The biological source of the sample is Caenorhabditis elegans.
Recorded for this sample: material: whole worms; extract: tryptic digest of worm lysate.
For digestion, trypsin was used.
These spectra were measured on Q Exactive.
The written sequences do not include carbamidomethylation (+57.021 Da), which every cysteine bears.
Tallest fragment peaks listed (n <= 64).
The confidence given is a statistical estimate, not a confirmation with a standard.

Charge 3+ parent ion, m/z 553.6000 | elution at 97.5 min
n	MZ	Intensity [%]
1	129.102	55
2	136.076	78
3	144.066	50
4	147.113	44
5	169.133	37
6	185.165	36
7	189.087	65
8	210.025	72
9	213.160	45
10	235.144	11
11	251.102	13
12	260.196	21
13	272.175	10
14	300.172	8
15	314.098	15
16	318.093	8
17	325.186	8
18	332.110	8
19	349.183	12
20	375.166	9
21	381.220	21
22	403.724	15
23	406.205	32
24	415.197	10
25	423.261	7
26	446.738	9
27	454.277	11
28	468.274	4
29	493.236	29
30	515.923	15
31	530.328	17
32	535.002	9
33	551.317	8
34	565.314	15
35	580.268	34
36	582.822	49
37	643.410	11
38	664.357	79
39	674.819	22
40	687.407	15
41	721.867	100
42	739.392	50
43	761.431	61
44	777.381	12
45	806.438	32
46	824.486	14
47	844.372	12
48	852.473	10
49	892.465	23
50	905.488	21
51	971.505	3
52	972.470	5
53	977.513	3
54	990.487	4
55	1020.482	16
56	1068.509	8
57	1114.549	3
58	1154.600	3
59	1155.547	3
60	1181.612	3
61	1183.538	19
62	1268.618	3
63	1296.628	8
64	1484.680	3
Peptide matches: {"DTDYTQRVEQYLK": "90%"}
PTMs: none
Chemical formula: C72H111N19O26
Precursor mass error: -10.0 ppm
Backbone bonds with an ion: 8 of 12
Protein match: Cytoplasmic aconitate hydratase (aco-1, Q23500)
Organism: Caenorhabditis elegans
Residues whose order the peaks leave open: D1-T2, T5-Q6, R7-E9
Peak labels: y1-H2O = 129.102, imm. Y = 136.076, y1 = 147.113, a2 = 189.087, y2 = 260.196, b3-H2O = 314.098, b3 = 332.110, y3 = 423.261, y7 2+ = 468.274, y4 = 551.317, y9 2+ = 582.822, y10 2+ = 664.357, y11 2+ = 721.867